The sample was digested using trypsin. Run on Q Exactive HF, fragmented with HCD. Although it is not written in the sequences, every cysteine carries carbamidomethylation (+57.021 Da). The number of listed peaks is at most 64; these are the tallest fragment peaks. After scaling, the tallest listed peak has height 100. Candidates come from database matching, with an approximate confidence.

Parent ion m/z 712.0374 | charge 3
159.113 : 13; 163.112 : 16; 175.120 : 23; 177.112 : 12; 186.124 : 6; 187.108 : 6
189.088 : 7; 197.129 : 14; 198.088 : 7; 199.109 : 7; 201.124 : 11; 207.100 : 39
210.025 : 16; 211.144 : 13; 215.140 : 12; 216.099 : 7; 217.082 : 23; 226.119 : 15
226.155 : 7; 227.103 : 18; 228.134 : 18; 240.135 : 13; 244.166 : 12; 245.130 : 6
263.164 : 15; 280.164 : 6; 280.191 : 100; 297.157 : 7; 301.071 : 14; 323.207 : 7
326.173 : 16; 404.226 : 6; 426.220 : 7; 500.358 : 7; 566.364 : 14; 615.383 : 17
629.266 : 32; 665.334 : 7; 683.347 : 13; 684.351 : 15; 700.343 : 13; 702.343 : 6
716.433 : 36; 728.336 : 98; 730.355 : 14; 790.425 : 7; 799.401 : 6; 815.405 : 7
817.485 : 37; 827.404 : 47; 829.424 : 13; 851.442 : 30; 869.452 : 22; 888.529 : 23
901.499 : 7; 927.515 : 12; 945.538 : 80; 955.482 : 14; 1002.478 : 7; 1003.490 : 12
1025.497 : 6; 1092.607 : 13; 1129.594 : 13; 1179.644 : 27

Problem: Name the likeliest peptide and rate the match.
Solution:
  AGYHEAVVQSFGATTDLLVR [99%]

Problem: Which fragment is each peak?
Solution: b7+ (728.34), y9+ (945.54), b8+ (827.40), y7+ (817.49), y6+ (716.43), b6+ (629.27), y11+ (1179.64), y1+ (175.12), y8+ (888.53), int. TD (217.08), int. VQ (228.13), y5+ (615.38), b9+ (955.48), y10+ (1092.61), a7+ (700.34), y9-H2O+ (927.52), int. TD-CO (189.09), y4+ (500.36), int. QS-H2O (198.09), int. QS (216.10)